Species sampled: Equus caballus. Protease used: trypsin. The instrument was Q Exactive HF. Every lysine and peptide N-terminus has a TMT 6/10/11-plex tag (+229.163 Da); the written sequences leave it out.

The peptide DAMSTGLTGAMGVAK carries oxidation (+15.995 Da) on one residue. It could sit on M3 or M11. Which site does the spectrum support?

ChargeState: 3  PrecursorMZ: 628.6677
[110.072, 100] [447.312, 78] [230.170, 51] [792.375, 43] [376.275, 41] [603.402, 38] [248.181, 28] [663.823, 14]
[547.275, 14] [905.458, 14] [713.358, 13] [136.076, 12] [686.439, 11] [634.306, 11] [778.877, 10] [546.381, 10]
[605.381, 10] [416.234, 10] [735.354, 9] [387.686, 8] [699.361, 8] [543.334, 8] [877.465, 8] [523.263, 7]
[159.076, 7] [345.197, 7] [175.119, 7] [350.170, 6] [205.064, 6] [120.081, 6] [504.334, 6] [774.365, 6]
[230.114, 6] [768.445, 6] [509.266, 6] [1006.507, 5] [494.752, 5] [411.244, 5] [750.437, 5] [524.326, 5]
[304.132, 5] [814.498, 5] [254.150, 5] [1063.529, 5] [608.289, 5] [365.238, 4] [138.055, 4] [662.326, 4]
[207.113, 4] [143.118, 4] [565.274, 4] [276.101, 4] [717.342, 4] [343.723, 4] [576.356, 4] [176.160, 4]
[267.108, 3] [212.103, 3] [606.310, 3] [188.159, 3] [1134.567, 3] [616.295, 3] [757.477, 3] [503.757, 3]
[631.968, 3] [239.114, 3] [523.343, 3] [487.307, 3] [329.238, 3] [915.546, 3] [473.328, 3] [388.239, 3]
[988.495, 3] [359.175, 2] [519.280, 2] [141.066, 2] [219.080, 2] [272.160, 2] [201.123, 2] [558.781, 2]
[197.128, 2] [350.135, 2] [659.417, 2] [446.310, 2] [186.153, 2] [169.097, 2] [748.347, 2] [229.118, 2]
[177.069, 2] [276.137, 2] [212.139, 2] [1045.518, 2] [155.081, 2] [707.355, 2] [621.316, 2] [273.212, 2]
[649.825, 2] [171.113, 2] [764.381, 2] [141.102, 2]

ion(s): b3 at 547.275, b6 at 792.375 and b7 at 905.458 | fits: M11 | does not fit: M3. M11 bears the modification, and the peptide is DAMSTGLTGAM(+15.99)GVAK.

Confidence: 0.99
Ion assignments: y1 at 376.275, y2 at 447.312, y3 at 546.381, y4 at 603.402, y5 at 750.437, y6++ at 411.244, b1 at 345.197, b2 at 416.234, b3 at 547.275, b4 at 634.306, b5 at 735.354, b6 at 792.375, b7 at 905.458, b8 at 1006.507, b9 at 1063.529, b10 at 1134.567, y5-CH4SO at 686.439, y6-CH4SO at 757.477, y7-CH4SO at 814.498, y8-CH4SO at 915.546, b4-H2O at 616.295, b5-H2O at 717.342, b6-H2O at 774.365, b8-H2O at 988.495, b9-H2O at 1045.518, a2 at 388.239, a3 at 519.280, a4 at 606.310, a5 at 707.355, a6 at 764.381, a7 at 877.465, internal TGA-H2O at 212.103, internal TGA at 230.114, internal TGL-H2O at 254.150, internal TGL at 272.160, internal GAM(+15.99) at 276.101, internal M(+15.99)GV at 304.132, cleaved tag at 230.170